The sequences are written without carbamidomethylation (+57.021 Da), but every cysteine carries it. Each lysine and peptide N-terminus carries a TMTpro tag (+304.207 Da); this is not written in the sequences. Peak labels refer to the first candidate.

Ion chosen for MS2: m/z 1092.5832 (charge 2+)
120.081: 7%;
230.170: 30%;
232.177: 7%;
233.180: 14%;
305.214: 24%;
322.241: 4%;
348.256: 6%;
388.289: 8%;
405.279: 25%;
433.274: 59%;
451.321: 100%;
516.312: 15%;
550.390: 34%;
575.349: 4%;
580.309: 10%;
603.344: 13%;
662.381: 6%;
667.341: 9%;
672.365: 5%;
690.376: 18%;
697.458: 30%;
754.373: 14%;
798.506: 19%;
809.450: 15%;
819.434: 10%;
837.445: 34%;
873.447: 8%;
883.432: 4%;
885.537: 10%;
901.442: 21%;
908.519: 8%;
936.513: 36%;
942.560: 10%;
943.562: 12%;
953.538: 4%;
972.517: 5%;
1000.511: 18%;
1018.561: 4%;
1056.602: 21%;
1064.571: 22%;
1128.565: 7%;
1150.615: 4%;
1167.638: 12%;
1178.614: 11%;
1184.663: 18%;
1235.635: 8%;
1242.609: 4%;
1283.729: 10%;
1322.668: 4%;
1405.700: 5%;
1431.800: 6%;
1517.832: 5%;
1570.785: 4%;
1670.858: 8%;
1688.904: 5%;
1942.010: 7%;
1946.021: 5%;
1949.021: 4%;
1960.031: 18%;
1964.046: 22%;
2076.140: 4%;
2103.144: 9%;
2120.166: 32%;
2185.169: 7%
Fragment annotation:
ion	m/z
imm(F)	120.081
intact tag	305.214
a1	405.279
b1	433.274
y1	451.321
b2-CH4SO	516.312
y2	550.390
b2	580.309
b3-CH4SO	603.344
b3	667.341
b4-CH4SO	690.376
y3	697.458
b4	754.373
y4	798.506
b5-CH4SO	837.445
a5	873.447
b5-H2O	883.432
y5	885.537
b5	901.442
b6-CH4SO	936.513
y6	942.560
y6 iso1	943.562
a6	972.517
b6	1000.511
y7	1056.602
b7-CH4SO	1064.571
b7	1128.565
y8-NH3	1167.638
b8-CH4SO	1178.614
y8	1184.663
b9-CH4SO	1235.635
b8	1242.609
y9	1283.729
b10-CH4SO	1322.668
y11	1517.832
b12-CH4SO	1570.785
Match: QM[+15.9949]SSFVQNGSTFVK (confidence 99%)
Modifications: oxidation on M2
Calculated monoisotopic mass: 2183.1542 Da
Mass error: -1.1 ppm
Share of listed intensity explained: 72%
Bonds covered: 13 of 13
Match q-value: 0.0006
Organism: Homo sapiens

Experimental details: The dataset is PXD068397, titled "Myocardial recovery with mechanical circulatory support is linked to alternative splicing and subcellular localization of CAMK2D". Sample: Homo sapiens. Proteolysis: trypsin. The spectra were recorded on Q Exactive HF-X. Fragment peaks have been charge-reduced to 1+ wherever their charge could be determined.